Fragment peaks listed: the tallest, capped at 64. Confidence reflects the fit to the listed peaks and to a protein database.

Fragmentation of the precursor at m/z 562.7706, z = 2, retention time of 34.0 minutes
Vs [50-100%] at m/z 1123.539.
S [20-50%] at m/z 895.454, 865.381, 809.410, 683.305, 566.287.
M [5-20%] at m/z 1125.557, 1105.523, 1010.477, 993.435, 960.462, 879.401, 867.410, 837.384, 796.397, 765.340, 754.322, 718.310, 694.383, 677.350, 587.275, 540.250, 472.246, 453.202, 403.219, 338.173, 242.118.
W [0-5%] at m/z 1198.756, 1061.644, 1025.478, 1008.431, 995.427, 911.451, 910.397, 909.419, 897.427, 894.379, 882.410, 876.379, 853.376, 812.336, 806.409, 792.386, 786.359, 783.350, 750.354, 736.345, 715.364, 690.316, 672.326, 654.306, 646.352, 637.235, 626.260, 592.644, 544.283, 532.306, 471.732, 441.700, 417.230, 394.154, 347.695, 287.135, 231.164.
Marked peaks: 865.381 [b7+] | 809.410 [y6+] | 837.384 [a7+] | 718.310 [b6+] | 993.435 [b8+] | 879.401 [y7-NH3+] | 472.246 [b4+] | 587.275 [b5+] | 1008.431 [y8-NH3+] | 690.316 [a6+] | 792.386 [y6-NH3+] | 1025.478 [y8+]
Leading candidate: VESRDMFQL
Assignment confidence: 0.99
Runners-up: none
Chemical formula: C48H77N13O16S | Calculated mass: 1123.5332 Da | Precursor error: -5.8 ppm | Intensity explained: 23% | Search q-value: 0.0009 | Source protein: Phosphatidylinositol-3,5-bisphosphate 3-phosphatase MTMR4 (MTMR4, Q9NYA4) | Protein positions: 79-87

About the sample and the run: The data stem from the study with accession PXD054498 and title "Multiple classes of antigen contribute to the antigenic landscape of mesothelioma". Sample from Homo sapiens. There was no protease digestion in this experiment. Source instrument: Bruker Daltonics timsTOF series.